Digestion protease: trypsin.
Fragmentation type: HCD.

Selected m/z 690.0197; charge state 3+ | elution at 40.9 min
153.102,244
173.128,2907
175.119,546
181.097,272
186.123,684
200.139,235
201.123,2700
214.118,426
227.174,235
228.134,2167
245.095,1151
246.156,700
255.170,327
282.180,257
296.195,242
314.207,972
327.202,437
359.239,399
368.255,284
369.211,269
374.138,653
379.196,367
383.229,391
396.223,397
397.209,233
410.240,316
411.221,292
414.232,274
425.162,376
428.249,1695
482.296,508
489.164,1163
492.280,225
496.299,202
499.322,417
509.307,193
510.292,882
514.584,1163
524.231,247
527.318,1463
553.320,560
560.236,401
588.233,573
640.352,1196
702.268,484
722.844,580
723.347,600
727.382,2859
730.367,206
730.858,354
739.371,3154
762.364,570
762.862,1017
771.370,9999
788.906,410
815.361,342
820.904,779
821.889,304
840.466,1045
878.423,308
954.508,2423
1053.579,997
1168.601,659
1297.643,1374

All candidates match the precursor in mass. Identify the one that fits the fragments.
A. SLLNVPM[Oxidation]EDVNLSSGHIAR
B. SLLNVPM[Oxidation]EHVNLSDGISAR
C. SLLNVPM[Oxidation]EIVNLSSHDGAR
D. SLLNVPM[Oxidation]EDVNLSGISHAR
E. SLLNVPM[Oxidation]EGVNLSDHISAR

SLLNVPM[Oxidation]EDVNLSSGHIAR, listed as A. Ion types: b and y; matched: 19 for A, 11 for B, 11 for C, 16 for D and 11 for E.

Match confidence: firm, 99%
Peak annotations:
- a2, 173.13
- y1, 175.12
- internal NV-CO, 186.12
- internal LN-CO, 200.14
- b2, 201.12
- internal NV, 214.12
- internal LL, 227.17
- internal LN, 228.13
- internal PM[Oxidation], 245.10
- y2, 246.16
- b3-H2O, 296.20
- b3, 314.21
- internal LNV, 327.20
- y3, 359.24
- internal PM[Oxidation]E, 374.14
- b4-H2O, 410.24
- b4-NH3, 411.22
- internal VNLS, 414.23
- b4, 428.25
- internal PM[Oxidation]ED, 489.16
- y4, 496.30
- a5, 499.32
- b5-H2O, 509.31
- b5-NH3, 510.29
- b5, 527.32
- y5, 553.32
- internal PM[Oxidation]EDV, 588.23
- y6, 640.35
- y13²⁺, 722.84
- y13²⁺ 13C, 723.35
- y7, 727.38
- y14-CH4SO²⁺, 739.37
- y14-H2O²⁺, 762.36
- y14-NH3²⁺, 762.86
- y14²⁺, 771.37
- y15-CH4SO²⁺, 788.91
- y15²⁺, 820.90
- y8, 840.47
- y9, 954.51
- y10, 1053.58
- y11, 1168.60
- y12, 1297.64